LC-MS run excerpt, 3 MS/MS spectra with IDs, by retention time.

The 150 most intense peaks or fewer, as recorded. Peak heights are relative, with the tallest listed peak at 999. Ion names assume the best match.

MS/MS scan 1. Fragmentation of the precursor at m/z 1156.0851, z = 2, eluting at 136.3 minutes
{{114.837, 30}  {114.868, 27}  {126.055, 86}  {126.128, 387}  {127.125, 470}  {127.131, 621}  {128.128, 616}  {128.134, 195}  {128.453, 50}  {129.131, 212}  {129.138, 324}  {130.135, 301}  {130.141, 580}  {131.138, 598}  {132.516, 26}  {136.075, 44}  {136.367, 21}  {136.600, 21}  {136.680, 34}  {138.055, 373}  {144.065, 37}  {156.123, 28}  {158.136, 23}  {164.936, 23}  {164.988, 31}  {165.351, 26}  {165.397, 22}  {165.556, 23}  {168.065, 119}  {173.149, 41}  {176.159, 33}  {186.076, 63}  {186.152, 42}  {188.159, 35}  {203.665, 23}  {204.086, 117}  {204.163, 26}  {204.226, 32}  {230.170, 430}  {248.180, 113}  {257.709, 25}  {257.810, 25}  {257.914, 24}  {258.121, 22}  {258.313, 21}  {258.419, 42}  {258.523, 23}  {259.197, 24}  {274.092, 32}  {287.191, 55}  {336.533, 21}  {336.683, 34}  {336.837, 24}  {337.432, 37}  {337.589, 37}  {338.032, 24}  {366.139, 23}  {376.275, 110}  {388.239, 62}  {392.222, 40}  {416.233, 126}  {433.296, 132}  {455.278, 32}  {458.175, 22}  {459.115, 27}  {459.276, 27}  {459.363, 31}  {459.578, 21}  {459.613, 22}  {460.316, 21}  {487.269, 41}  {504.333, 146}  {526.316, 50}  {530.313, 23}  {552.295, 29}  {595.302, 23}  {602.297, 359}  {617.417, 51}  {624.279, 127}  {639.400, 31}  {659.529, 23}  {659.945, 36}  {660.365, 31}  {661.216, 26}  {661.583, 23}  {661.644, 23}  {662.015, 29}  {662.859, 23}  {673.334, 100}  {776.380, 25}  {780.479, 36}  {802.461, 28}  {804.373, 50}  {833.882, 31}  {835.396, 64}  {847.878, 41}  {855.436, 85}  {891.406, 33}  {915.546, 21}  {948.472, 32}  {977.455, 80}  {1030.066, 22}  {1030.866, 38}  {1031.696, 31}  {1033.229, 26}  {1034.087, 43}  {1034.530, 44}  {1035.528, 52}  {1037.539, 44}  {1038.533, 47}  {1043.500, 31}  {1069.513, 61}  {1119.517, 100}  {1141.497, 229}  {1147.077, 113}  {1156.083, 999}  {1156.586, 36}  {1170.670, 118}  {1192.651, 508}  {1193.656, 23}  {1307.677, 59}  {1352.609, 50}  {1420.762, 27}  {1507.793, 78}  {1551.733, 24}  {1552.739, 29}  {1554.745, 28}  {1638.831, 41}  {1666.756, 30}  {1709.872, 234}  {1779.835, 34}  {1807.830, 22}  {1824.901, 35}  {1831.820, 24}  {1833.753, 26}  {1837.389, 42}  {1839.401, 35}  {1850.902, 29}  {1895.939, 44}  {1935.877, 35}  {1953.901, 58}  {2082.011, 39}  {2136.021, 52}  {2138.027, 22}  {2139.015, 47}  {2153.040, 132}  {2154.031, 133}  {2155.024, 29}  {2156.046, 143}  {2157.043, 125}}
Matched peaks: tag reporter (126.128), tag reporter (127.125), tag reporter (127.131), tag reporter (128.128), tag reporter (128.134), tag reporter (129.131), tag reporter (129.138), tag reporter (130.135), tag reporter (130.141), tag reporter (131.138), Imm-Y (136.075), whole tag (230.170), a1 (259.197), b1 (287.191), y1 (376.275), a2 (388.239), b2 (416.233), y2 (433.296), a3 (459.276), b3 (487.269), y3 (504.333), b4 (602.297), y4 (617.417), b5 (673.334), a6 (776.380), y5 (780.479), b6 (804.373), y14^2 (855.436), b7 (891.406), y16^2 (948.472), b9 (1141.497), parent-H2O^2 (1147.077), parent^2 (1156.083), parent^2 iso1 (1156.586), y9 (1170.670), y10 (1307.677), y11 (1420.762), y12 (1507.793), y13 (1638.831), y14 (1709.872), a15 (1779.835), b15 (1807.830), y15 (1824.901), y16 (1895.939), b17 (1935.877)
Best hit: (+229.16)-GEADAMSLDGGYLYIAGK(+229.16) + a sodium ion in place of a proton (+21.982 Da) (site open) 90%

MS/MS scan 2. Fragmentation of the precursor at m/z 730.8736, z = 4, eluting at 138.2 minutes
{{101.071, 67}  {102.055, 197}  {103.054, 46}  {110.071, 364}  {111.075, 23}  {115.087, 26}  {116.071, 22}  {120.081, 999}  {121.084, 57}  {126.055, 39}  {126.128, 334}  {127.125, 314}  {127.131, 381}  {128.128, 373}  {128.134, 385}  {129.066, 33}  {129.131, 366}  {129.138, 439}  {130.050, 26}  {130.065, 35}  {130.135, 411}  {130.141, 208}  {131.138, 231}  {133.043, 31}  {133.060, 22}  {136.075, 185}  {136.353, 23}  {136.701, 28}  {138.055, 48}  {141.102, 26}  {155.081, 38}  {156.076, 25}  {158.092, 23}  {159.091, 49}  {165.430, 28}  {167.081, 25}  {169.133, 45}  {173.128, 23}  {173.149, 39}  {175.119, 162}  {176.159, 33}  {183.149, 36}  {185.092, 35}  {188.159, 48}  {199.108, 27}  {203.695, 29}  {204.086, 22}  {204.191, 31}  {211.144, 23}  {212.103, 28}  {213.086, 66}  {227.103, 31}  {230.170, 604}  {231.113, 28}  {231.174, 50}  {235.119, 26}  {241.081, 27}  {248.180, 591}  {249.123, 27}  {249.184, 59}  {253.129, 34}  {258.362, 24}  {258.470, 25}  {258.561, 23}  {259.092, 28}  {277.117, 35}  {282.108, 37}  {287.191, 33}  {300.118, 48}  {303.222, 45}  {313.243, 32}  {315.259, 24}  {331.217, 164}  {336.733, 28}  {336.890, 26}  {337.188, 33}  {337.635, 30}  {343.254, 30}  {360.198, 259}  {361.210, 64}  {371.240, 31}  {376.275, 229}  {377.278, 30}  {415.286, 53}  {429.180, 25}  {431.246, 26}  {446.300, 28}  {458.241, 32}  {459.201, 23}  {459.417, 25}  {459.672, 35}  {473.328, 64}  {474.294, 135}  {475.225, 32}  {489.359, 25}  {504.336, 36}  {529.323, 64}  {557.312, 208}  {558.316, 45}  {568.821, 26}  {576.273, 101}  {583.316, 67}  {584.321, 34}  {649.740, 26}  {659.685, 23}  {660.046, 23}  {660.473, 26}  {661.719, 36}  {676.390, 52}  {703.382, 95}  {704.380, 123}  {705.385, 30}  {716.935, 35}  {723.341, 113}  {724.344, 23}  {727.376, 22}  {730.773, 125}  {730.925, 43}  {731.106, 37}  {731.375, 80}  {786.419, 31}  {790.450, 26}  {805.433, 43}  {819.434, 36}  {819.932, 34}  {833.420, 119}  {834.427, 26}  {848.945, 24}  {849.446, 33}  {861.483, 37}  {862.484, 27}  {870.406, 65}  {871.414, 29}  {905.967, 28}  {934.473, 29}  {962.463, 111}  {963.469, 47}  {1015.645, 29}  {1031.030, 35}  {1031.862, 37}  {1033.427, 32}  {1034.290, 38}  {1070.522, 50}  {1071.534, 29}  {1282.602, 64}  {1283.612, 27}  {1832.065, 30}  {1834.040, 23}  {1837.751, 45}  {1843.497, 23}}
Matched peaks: Imm-Q (101.071), Imm-E (102.055), Imm-F (120.081), Imm-F iso1 (121.084), tag reporter (126.128), tag reporter (127.125), tag reporter (127.131), tag reporter (128.128), tag reporter (128.134), tag reporter (129.131), tag reporter (129.138), tag reporter (130.135), tag reporter (130.141), tag reporter (131.138), y1-NH3 (158.092), y1 (175.119), whole tag (230.170), whole tag iso1 (231.174), internal PDS-H2O (282.108), internal PDS (300.118), a1 (303.222), b1 (331.217), y3 (360.198), y4 (475.225), b3 (557.312), b3 iso1 (558.316), y5 (576.273), a4 (676.390), b4 (704.380), b4 iso1 (705.385), y6 (723.341), y6 iso1 (724.344), a5 (805.433), b10^2 (819.434), b10^2 iso1 (819.932), b5 (833.420), b5 iso1 (834.427), y13^2 (848.945), y13^2 iso1 (849.446), y7 (870.406), y7 iso1 (871.414), y14^2 (905.967), a6 (934.473), b6 (962.463), b6 iso1 (963.469), y9 (1070.522), y9 iso1 (1071.534), y11 (1282.602), y11 iso1 (1283.612)
Best hit: (+229.16)-TPEFEEFNGK(+229.16)PDSLFFTDGQR isolated at M+1 90%

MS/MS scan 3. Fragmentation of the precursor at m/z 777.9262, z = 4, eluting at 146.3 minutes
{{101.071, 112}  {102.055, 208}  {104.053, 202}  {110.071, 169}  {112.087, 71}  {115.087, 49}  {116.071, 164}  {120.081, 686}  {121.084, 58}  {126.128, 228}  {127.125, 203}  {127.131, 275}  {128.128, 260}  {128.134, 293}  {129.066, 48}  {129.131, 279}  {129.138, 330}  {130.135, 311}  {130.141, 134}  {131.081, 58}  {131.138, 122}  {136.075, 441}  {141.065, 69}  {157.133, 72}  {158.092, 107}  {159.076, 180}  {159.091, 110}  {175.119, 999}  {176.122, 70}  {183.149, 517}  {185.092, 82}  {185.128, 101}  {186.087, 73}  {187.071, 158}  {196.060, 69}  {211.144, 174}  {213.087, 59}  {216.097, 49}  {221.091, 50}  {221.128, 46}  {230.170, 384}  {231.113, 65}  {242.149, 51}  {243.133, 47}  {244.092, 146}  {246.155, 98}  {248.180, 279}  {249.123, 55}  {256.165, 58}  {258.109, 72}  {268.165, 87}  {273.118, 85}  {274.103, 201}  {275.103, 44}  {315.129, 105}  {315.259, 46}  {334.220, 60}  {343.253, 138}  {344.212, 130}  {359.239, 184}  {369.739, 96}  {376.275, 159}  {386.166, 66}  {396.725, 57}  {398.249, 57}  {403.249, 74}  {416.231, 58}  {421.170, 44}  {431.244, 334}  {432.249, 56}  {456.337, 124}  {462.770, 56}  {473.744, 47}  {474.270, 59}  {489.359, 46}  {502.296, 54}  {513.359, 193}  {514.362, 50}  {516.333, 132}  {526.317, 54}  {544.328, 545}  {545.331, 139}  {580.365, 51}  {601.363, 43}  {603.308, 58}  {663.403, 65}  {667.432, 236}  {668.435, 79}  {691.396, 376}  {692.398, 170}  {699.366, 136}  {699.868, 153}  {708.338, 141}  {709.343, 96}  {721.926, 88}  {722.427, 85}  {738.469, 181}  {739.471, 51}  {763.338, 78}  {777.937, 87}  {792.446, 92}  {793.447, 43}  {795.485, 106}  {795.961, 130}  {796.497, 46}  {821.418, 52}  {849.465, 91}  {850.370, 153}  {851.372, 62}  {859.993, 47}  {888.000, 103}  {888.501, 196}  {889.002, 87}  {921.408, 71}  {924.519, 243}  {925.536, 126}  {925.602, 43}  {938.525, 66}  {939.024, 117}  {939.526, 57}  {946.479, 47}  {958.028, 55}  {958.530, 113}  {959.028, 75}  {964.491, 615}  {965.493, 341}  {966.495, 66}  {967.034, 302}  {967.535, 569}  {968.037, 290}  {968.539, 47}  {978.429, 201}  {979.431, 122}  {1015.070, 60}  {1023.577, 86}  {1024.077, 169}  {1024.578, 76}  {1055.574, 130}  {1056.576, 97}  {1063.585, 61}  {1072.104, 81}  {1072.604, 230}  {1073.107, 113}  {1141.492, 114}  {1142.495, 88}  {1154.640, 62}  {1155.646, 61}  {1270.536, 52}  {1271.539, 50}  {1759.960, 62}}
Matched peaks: Imm-Q (101.071), Imm-R-NH3 (112.087), Imm-F (120.081), Imm-F iso1 (121.084), tag reporter (126.128), tag reporter (127.125), tag reporter (127.131), tag reporter (128.128), tag reporter (128.134), tag reporter (129.131), tag reporter (129.138), tag reporter (130.135), tag reporter (130.141), tag reporter (131.138), y1-NH3 (158.092), y1 (175.119), y1 iso1 (176.122), internal GTG (216.097), whole tag (230.170), internal PLG (268.165), y2-NH3 (273.118), internal TGD (274.103), internal TGD iso1 (275.103), b1 (344.212), a2 (403.249), internal FTGD (421.170), b2 (431.244), b2 iso1 (432.249), y4 (502.296), a3 (516.333), b3-H2O (526.317), b3 (544.328), b3 iso1 (545.331), y5 (601.363), a4 (663.403), b4 (691.396), b4 iso1 (692.398), y12^2 (721.926), y12^2 iso1 (722.427), b5 (792.446), b5 iso1 (793.447), b6 (849.465), y15^2 (888.000), y15^2 iso1 (888.501), y15^2 iso2 (889.002), y16^2 (938.525), y16^2 iso1 (939.024), y16^2 iso2 (939.526), b7-H2O (946.479), y17-H2O^2 (958.028), y17-NH3^2 (958.530), y17-NH3^2 iso1 (959.028), b7 (964.491), b7 iso1 (965.493), b7 iso2 (966.495), y17^2 (967.034), y17^2 iso1 (967.535), y17^2 iso2 (968.037), y17^2 iso3 (968.539), y18-NH3^2 (1015.070), y18^2 (1023.577), y18^2 iso1 (1024.077), y18^2 iso2 (1024.578), y19-NH3^2 (1063.585), y19^2 (1072.104), y19^2 iso1 (1072.604), y19^2 iso2 (1073.107)
Best hit: (+229.16)-NSLFTGDPLGTGQFSFQRPLLVLVDR isolated at M+2 99%

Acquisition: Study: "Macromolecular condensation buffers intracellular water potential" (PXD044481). The sample analysed here came from Mus musculus. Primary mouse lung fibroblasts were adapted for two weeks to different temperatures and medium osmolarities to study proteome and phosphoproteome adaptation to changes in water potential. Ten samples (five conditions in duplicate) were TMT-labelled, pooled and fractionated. Experimental condition: material: primary lung fibroblasts; tmt channels: control, hypoosmotic, hyperosmotic, low temperature, high temperature (duplicates) mixed in one run. Proteins were proteolysed with trypsin. For these measurements the instrument was Q Exactive and fragmentation was done by HCD.